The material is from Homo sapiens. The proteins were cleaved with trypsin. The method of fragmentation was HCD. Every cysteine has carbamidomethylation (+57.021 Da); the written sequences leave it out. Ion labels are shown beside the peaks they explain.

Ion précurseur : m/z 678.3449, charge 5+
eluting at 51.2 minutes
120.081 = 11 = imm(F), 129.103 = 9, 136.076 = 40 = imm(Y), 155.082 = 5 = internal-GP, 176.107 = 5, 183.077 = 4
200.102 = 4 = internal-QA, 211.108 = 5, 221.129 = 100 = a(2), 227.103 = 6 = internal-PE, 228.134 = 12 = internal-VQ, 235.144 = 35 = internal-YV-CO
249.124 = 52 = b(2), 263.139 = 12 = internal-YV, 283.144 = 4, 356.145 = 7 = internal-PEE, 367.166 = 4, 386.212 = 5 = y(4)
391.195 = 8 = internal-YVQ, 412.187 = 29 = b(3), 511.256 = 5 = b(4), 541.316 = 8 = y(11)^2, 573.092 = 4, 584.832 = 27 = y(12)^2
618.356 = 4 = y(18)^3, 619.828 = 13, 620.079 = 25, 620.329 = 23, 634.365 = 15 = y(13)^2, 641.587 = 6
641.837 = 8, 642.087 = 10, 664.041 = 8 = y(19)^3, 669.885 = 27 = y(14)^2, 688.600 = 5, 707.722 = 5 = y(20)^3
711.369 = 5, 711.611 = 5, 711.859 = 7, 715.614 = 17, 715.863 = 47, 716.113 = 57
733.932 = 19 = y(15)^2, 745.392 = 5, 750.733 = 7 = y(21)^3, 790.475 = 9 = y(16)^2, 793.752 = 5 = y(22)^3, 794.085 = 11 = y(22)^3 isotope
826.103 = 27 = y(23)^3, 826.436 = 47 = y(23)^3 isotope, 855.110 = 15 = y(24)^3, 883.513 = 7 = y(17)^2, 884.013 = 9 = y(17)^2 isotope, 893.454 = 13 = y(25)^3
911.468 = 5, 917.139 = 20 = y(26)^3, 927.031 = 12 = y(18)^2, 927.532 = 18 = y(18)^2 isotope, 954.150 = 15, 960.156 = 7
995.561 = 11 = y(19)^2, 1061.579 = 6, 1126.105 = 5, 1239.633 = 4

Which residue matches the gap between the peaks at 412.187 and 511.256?
Spacing 99.069 -> valine (V), residue mass 99.068.

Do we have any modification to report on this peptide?
Nope.

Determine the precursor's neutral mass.
Mass (neutral) 3386.688 Da, computed as (m/z − 1.00728) × 5.

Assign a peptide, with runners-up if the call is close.
1) TFYVQADSPEEMHSWIKAVSGAIVAQRGPGR	0.99

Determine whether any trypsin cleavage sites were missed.
Uncut after K17 and R27; total 2.

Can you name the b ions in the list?
b2, b3 and b4.

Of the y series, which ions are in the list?
y4, y11, y12, y13, y14, y15, y16, y17, y18, y19, y20, y21, y22, y23, y24, y25 and y26.

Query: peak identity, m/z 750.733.
Peak m/z 750.733 -> y(21)^3: the last 21 residues (EMHSWIKAVSGAIVAQRGPGR), charge 3+.